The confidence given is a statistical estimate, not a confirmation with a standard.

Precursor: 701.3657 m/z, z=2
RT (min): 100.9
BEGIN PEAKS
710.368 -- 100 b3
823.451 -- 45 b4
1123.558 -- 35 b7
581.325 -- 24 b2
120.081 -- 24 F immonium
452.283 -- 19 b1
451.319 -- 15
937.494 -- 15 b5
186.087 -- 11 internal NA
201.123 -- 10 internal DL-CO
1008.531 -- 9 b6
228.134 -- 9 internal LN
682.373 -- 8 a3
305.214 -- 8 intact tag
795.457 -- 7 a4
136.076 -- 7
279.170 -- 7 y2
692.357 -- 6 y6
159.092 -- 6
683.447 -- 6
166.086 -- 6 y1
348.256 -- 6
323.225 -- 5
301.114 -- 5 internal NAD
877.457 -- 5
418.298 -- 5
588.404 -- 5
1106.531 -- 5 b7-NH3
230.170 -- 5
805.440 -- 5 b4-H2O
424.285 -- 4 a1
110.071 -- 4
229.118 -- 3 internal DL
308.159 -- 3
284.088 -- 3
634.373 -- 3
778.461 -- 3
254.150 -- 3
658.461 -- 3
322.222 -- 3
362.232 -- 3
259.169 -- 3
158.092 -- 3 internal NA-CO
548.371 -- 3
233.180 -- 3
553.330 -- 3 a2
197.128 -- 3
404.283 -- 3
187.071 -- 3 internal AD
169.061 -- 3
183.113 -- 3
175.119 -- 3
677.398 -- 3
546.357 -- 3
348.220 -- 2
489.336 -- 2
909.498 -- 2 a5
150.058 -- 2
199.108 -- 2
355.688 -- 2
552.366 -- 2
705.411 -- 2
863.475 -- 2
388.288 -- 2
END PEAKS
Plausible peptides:
  (tmtpro)-FEELNADLF, 0.99
Calculated mass: 1400.7148 Da; Bond coverage: 8 of 8; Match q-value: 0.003; Measured neutral mass: 1400.717 Da; Order taken from the database: none

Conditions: The sample material stems from Rattus norvegicus. The sample: material: hippocampus; time: aged (70 weeks old at start); tmt mix: ethanol gavage and water gavage rats; fraction: 19. The proteins underwent trypsin digestion. Measurements were performed with Q Exactive HF as the instrument.